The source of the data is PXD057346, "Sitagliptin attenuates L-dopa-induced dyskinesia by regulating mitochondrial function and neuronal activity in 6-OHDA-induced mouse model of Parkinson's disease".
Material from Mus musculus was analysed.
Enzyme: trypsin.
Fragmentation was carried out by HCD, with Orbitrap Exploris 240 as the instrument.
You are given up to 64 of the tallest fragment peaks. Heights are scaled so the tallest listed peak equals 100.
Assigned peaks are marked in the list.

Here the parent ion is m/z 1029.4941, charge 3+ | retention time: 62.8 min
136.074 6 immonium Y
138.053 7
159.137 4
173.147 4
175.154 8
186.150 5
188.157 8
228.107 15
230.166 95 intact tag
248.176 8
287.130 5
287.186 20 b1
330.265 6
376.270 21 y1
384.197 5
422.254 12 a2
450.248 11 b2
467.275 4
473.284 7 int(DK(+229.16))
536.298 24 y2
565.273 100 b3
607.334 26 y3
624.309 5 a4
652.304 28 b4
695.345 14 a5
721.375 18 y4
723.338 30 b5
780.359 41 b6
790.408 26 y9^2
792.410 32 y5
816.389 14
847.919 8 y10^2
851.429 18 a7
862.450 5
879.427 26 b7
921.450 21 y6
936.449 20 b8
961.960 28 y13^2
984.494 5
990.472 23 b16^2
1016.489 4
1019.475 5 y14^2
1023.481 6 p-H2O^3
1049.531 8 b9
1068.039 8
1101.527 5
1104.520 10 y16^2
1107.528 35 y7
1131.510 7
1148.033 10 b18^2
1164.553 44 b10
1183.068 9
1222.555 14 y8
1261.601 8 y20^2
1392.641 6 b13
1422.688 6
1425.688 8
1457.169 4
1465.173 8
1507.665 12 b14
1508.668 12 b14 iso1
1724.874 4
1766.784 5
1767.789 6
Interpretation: (+229.16)-GYDSAGVGLDGGNDK(+229.16)DWEANAC(+57.02)K(+229.16) [0.99]
Molecular formula: C123[13C]12H207N32[15N]3O45S | Monoisotopic mass: 3085.5020 Da | Bond coverage: 20 of 22 | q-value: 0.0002 | Protein match: Glutamine--fructose-6-phosphate aminotransferase [isomerizing] 1 (Gfpt1, P47856) | Location: 34-56 | Protein's organism: Mus musculus | Observed mass: 3085.460 Da | Stretches of unproven order: G11-N13